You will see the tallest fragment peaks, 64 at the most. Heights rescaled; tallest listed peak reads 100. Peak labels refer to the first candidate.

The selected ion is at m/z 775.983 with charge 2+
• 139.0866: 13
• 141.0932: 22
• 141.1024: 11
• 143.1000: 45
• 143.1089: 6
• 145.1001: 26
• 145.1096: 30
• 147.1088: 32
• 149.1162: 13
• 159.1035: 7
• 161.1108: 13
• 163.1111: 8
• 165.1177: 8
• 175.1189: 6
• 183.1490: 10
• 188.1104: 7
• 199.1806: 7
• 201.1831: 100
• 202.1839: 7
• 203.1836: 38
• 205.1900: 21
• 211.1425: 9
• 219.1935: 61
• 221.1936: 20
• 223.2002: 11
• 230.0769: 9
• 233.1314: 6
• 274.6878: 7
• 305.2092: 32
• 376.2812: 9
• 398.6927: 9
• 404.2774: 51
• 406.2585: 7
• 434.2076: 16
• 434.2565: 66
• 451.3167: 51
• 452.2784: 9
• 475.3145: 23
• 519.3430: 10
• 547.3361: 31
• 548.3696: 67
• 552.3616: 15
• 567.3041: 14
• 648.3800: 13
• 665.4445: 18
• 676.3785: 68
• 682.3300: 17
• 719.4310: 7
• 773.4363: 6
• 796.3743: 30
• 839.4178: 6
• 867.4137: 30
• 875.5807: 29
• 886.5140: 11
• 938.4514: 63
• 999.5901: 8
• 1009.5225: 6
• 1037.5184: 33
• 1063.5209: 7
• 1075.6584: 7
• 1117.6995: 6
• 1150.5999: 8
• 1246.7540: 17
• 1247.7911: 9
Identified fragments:
451.3167	y1
552.3616	y2
665.4445	y3
875.5807	y5
1117.6995	y7
434.2565	b1
547.3361	b2
676.3785	b3
773.4363	b4
886.5140	b5
999.5901	b6
406.2585	a1
519.3430	a2
648.3800	a3
305.2092	intact tag
Shortlist: {"[+304.2054]-ELEPILTK[+304.2054]": "confident"}
Intensity explained: 27%
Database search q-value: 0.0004
Protein: 6-phosphogluconate dehydrogenase, decarboxylating (MAE_15220, B0JV10)
Position in protein: 153-160
Protein's organism: Microcystis aeruginosa
Neutral mass: 1549.951 Da

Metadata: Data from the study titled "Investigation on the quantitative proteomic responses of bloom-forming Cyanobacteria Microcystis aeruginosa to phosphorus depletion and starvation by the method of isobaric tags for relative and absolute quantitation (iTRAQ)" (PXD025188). The sample is from Microcystis aeruginosa. Conditions of this sample: strain: FACHB-905; material: cells; medium: BG-11 with varied phosphorus; time: 7 days; mixed conditions: phosphorus 5.4 mg/L (2 replicates), 0.054 mg/L (3 replicates), 0 mg/L (3 replicates); fraction: SCX fraction 5. The digesting enzyme was trypsin. MS instrument: Q Exactive HF | fragmentation: HCD.